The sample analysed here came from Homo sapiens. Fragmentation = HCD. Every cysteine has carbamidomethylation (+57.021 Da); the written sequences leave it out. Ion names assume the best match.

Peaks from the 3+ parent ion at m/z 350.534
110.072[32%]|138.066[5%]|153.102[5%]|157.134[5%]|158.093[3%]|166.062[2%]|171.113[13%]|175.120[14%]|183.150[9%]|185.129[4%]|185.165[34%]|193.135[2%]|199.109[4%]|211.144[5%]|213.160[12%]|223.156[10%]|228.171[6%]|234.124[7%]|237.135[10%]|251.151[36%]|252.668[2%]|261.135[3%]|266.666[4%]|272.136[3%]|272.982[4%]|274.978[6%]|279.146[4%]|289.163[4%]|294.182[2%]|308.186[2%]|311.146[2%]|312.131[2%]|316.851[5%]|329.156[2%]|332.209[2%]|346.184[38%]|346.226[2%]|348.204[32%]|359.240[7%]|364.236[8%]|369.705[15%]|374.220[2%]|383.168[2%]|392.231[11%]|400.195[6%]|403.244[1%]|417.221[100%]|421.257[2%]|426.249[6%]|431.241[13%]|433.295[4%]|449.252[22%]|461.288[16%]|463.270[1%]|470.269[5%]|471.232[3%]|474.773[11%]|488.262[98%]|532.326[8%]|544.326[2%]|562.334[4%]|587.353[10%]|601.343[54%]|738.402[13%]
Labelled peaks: 110.072 = H immonium, 157.134 = internal LA-CO, 158.093 = y1-NH3, 171.113 = a2, 175.120 = y1, 183.150 = internal PL-CO, 185.129 = internal LA, 199.109 = b2, 211.144 = internal PL, 223.156 = internal LH-CO, 251.151 = internal LH, 272.136 = y2-NH3, 289.163 = y2, 294.182 = b3-H2O, 308.186 = b6-H2O²⁺, 316.851 = y9³⁺, 329.156 = y3-NH3, 346.184 = y3, 348.204 = internal PLH, 364.236 = internal LHL, 369.705 = y7²⁺, 400.195 = y4-NH3, 417.221 = y4, 421.257 = a4, 426.249 = y8²⁺, 431.241 = b4-H2O, 449.252 = b4, 461.288 = internal PLHL, 471.232 = y5-NH3, 474.773 = y9²⁺, 488.262 = y5, 532.326 = internal PLHLA, 544.326 = b5-H2O, 562.334 = b5, 601.343 = y6, 738.402 = y7
Best hit: TPLHLAAGNR [0.99]
PTMs: none
Elemental formula: C45H76N16O13
Cleavages seen: 9 of 9
Protein: Ankyrin repeat domain-containing protein 49 (ANKRD49, Q8WVL7)
Organism: Homo sapiens
Measured neutral mass: 1048.580 Da
Order taken from the database: none